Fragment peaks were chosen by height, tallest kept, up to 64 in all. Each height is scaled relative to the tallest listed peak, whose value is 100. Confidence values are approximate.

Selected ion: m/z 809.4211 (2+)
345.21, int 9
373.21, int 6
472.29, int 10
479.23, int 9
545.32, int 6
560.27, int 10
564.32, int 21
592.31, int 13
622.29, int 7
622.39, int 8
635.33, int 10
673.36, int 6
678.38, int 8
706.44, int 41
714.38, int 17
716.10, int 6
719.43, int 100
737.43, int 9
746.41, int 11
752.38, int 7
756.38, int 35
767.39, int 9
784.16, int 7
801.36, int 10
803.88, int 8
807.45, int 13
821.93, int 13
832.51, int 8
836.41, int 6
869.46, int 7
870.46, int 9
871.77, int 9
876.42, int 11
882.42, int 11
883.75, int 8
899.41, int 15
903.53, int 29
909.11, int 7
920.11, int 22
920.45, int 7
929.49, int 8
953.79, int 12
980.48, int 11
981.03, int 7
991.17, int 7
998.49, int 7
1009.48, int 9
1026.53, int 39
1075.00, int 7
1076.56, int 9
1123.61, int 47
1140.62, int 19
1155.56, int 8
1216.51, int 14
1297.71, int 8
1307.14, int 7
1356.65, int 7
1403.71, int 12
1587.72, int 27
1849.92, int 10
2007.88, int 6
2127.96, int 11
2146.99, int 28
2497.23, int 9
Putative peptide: AIFM(+15.99)IPTNPPPTFR (confidence 0.90)
PTMs: oxidation on M4 | Explained intensity: 12% | Cleavages seen: 4 of 13 | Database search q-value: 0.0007 | Measured neutral mass: 1616.828 Da | Stretches of unproven order: A1-M4, T7-N8, P9-R14
Peak assignments: 714.38 = y(6), 929.49 = y(8), 1026.53 = y(9), 479.23 = b(4), 592.31 = b(5), 564.32 = a(5)

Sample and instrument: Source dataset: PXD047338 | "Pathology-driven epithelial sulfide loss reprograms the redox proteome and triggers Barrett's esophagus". The biological material was derived from Homo sapiens. The sample: material: esophageal biopsy. Digestion: trypsin. The data come from timsTOF Pro 2.